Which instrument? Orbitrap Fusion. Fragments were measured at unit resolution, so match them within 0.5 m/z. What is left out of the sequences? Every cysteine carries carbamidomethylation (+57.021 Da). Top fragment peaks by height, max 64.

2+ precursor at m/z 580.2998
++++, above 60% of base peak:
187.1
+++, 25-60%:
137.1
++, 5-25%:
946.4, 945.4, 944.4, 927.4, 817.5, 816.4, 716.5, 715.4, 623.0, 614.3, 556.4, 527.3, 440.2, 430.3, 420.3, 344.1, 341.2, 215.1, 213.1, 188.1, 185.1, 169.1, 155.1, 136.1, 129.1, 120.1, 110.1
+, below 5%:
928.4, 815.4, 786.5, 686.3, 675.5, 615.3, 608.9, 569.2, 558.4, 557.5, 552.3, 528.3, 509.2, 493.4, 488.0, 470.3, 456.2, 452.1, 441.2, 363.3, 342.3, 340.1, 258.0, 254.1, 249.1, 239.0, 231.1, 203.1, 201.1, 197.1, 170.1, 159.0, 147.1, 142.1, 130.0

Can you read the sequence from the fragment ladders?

The precursor is at m/z 580.2998, its charge is 2+, and its neutral mass is 1158.585 Da.

y ions in order from the C-terminus, measured from water plus a proton (19.018):
y 155.1: +136.1 = a gap that this step does not resolve
y 254.1: +99.0 = V
y 341.2: +87.1 = S
y 440.2: +99.0 = V
y 527.3: +87.1 = S
y 614.3: +87.0 = S
y 715.4: +101.1 = T
y 816.4: +101.0 = T
y 945.4: +129.0 = E
Subtract the last y ion from the whole peptide (MH+): 214.2 = a mass that would fit D + V, or L/I + T

Start at 1.007 (a proton) and follow the b series from the N-terminus:
b2 215.1: +214.1 = a mass that would fit D + V, or L/I + T
b3 344.1: +129.0 = E

Partial sequence: [gap 214.1]ETTSSVSV[gap 136.1].

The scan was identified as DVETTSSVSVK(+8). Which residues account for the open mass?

- DV: calculated 214.095, observed 214.1
- K(+8): calculated 136.109, observed 136.1
Calculated mass 1158.586 Da; observed 1158.585 Da.

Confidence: high
Ions assigned: 137.1: y1-H2O | 155.1: y1 | 187.1: a2 | 197.1: b2-H2O | 215.1: b2 | 254.1: y2 | 341.2: y3 | 344.1: b3 | 440.2: y4 | 509.2: y5-H2O | 527.3: y5 | 614.3: y6 | 715.4: y7 | 716.5: y7 13C | 816.4: y8 | 817.5: y8 13C | 927.4: y9-H2O | 945.4: y9 | 946.4: y9 13C